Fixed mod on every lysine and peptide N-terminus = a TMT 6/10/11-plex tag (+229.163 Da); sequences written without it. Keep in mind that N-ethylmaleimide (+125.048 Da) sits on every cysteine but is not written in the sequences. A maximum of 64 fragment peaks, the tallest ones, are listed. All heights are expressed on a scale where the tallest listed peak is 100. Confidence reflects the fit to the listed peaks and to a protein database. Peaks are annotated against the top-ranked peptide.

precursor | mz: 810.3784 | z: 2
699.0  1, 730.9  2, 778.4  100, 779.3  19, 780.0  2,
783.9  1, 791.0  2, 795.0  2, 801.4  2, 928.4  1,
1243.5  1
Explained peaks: 801.4 (p-H2O^2)
Top candidate: M(+15.99)GEEICACIR, 0.60 / other, 0.40

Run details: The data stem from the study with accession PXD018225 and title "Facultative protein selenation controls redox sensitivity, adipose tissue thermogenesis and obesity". Organism: Mus musculus. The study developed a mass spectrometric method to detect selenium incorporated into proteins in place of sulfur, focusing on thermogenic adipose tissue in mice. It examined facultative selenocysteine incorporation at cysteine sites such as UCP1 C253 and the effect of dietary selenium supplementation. The enzyme used for digestion was trypsin. Instrument = LTQ Orbitrap Velos; fragmentation = CID. MS2 resolution: low (0.5 m/z tolerance).